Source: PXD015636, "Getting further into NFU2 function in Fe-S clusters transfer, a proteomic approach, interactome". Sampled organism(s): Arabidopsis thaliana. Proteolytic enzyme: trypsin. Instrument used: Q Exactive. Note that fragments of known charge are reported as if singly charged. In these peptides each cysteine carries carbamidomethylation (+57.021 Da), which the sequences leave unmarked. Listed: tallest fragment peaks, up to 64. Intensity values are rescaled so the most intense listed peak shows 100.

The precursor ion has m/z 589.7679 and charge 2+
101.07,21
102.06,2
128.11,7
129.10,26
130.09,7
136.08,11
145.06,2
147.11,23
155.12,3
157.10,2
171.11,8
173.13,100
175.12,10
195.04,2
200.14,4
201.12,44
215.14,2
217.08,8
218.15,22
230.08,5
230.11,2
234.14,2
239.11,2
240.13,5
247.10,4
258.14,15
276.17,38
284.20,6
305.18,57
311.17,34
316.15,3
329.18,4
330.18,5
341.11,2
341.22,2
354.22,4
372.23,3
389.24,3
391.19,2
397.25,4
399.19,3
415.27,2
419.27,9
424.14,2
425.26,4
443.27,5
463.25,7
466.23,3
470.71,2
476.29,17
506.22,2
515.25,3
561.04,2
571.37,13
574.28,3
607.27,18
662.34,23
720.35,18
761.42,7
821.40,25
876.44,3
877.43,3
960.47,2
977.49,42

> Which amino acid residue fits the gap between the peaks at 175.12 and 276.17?
gap=101.05; residue=threonine (T); residue mass=101.05

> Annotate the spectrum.
immonium Q at 101.07, y1 at 175.12, b2 at 230.08, y2 at 276.17, b3-NH3 at 341.11, y3 at 391.19, y8-H2O 2+ at 466.23, y4 at 506.22, y5 at 607.27, y6 at 720.35, y7 at 821.40

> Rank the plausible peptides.
DNQTITDDTR
Certainty: 0.99

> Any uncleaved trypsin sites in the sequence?
Count: 0.